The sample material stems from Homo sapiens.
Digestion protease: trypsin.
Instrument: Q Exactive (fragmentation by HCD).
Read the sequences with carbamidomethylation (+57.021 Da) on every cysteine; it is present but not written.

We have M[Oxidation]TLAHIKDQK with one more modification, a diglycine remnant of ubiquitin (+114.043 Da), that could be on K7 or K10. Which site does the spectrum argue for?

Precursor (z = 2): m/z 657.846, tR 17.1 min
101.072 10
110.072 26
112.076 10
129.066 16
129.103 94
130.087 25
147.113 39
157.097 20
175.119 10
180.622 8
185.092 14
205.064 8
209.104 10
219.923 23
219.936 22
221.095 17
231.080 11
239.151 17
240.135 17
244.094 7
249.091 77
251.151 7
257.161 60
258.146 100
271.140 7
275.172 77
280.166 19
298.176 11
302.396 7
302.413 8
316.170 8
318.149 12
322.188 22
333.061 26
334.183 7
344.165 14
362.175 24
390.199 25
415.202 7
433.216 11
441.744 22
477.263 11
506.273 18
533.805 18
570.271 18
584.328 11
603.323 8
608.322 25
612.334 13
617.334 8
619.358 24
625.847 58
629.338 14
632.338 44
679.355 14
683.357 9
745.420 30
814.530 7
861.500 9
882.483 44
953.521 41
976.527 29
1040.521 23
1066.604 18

A modification at K7 accounts for y1 at 147.113, y2 at 275.172 and y3 at 390.199, whereas one at K10 does not. Result: site K7, M[Oxidation]TLAHIK[GG]DQK.

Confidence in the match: near certain
Fragment assignments:
101.072,Imm-Q
110.072,Imm-H
129.103,y1-H2O
130.087,y1-NH3
147.113,y1
185.092,b2-CH4SO
209.104,int. AH
221.095,a2
231.080,b2-H2O
244.094,int. DQ
249.091,b2
251.151,int. HI
257.161,y2-H2O
258.146,y2-NH3
275.172,y2
298.176,b3-CH4SO
322.188,int. LAH
334.183,a3
344.165,b3-H2O
362.175,b3
390.199,y3
415.202,b4-H2O
433.216,b4
441.744,y6++
477.263,y7++
506.273,b5-CH4SO
533.805,y8++
570.271,b5
584.328,y9++
619.358,b6-CH4SO
625.847,p-CH4SO++
632.338,y4
683.357,b6
745.420,y5
861.500,b7-CH4SO
882.483,y6
953.521,y7
976.527,b8-CH4SO
1040.521,b8
1066.604,y8